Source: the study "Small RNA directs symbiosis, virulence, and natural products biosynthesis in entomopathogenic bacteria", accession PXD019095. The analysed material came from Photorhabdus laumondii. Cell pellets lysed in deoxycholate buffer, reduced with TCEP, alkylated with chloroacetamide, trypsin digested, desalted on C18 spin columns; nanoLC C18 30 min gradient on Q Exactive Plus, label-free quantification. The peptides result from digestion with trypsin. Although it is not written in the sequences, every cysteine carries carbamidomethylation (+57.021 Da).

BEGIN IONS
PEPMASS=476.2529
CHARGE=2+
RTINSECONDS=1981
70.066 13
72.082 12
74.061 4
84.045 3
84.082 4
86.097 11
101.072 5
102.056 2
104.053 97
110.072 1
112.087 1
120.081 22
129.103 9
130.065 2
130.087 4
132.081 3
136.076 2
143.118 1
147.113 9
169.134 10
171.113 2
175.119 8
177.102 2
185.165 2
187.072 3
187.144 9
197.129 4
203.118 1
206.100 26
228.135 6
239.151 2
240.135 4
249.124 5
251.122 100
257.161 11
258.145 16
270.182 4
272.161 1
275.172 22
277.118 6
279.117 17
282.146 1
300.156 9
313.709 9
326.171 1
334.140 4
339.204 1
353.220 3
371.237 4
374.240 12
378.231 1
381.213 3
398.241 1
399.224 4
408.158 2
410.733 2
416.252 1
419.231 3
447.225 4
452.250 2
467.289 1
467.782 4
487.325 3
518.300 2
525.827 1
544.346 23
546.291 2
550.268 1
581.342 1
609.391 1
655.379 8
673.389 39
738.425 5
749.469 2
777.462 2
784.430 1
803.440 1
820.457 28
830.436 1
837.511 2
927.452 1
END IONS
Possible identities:
1. MFEGLVQK (very strong)
Intensity explained: 77%; Taxon: Photorhabdus laumondii
Fragment assignments: 251.122 -> a2+, 104.053 -> M immonium, 673.389 -> y6+, 820.457 -> y7+, 544.346 -> y5+, 275.172 -> y2+, 120.081 -> F immonium, 279.117 -> b2+, 258.145 -> y2-NH3+, 72.082 -> V immonium, 374.240 -> y3+, 86.097 -> L/I immonium, 257.161 -> y2-H2O+, 147.113 -> y1+, 300.156 -> internal EGL, 129.103 -> y1-H2O+, 655.379 -> y6-H2O+, 228.135 -> internal VQ, 277.118 -> internal FE, 249.124 -> internal FE-CO, 101.072 -> Q immonium, 334.140 -> internal FEG, 130.087 -> y1-NH3+, 399.224 -> internal EGLV, 84.082 -> K-NH3 immonium, 447.225 -> internal FEGL, 270.182 -> internal GLV, 187.072 -> internal EG, 487.325 -> y4+, 84.045 -> E-H2O immonium, 102.056 -> E immonium, 410.733 -> y7++, 408.158 -> b3+, 171.113 -> internal GL, 398.241 -> internal GLVQ, 282.146 -> internal EGL-H2O, 143.118 -> internal GL-CO